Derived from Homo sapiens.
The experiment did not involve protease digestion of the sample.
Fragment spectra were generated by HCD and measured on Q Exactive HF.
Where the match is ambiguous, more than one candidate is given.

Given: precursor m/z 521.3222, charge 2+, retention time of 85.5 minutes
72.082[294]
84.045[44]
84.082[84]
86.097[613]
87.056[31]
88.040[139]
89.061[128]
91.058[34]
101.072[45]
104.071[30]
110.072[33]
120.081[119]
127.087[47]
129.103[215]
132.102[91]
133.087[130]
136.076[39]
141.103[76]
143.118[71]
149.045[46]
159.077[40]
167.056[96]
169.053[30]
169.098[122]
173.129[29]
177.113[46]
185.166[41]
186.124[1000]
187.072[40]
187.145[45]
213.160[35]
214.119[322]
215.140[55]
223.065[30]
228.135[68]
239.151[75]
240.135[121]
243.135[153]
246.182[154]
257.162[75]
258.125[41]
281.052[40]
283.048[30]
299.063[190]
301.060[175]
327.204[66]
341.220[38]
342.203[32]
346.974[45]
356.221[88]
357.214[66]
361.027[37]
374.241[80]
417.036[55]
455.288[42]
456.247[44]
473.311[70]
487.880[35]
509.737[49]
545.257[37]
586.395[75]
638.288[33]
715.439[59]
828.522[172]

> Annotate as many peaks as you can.
246.18 = y2, 374.24 = y3, 473.31 = y4, 586.40 = y5, 715.44 = y6, 828.52 = y7, 214.12 = b2, 327.20 = b3, 456.25 = b4, 357.21 = y3-NH3, 87.06 = a1, 186.12 = a2, 185.17 = internal VL-CO, 213.16 = internal VL, 215.14 = internal LE-CO, 228.14 = internal VQ, 243.14 = internal LE, 257.16 = internal QK, 341.22 = internal IVQ, 342.20 = internal VLE, 356.22 = internal LEI, 455.29 = internal VLEI, 72.08 = imm V, 84.05 = imm E-H2O, 84.08 = imm K-NH3, 86.10 = imm L/I, 101.07 = imm Q

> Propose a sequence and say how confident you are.
1. NVLEIVQKV (prob. 99%)

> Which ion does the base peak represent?
m/z 186.124, ion a2, the first 2 residues (NV), charge 1+, minus CO.

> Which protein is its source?
Protein O-mannosyl-transferase TMTC4 (TMTC4, Q5T4D3), residues 243 to 251.

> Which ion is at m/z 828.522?
The signal at m/z 828.522 is annotated y7: the last 7 residues (LEIVQKV), charge 1+.

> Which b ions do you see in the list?
b2, b3 and b4.